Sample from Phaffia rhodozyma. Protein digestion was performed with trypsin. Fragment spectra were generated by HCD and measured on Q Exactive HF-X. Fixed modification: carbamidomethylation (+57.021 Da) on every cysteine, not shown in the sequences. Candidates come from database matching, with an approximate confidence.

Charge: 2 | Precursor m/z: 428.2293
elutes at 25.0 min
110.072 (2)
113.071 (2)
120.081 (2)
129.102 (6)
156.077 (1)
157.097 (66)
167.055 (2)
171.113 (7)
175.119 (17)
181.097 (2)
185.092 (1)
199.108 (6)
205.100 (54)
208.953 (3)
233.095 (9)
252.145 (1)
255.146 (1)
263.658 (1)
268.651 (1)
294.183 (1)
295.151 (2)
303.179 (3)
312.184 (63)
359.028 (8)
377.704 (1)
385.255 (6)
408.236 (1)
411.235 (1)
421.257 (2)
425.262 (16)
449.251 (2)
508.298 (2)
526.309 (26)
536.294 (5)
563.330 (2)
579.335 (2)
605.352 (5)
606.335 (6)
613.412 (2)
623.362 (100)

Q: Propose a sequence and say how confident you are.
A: TMPTLHR [near certain, 98%]

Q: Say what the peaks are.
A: immonium H 110.072, int. PT-CO 171.113, y1 175.119, int. PT-H2O 181.097, int. PT 199.108, a2 205.100, b2 233.095, y4-NH3^2 255.146, y4^2 263.658, y2-NH3 295.151, y5-H2O^2 303.179, y5^2 312.184, y6^2 377.704, y3-NH3 408.236, y3 425.262, int. PTLH 449.251, y4-H2O 508.298, y4 526.309, y5-H2O 605.352, y5-NH3 606.335, y5 623.362

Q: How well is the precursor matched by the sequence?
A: That is an error of +0.9 ppm, since the calculated m/z is 428.2289.

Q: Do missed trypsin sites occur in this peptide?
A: Zero missed sites.

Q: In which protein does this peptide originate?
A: Predicted membrane protein (A0A0F7STS9), residues 76 to 82.

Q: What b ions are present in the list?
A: b2.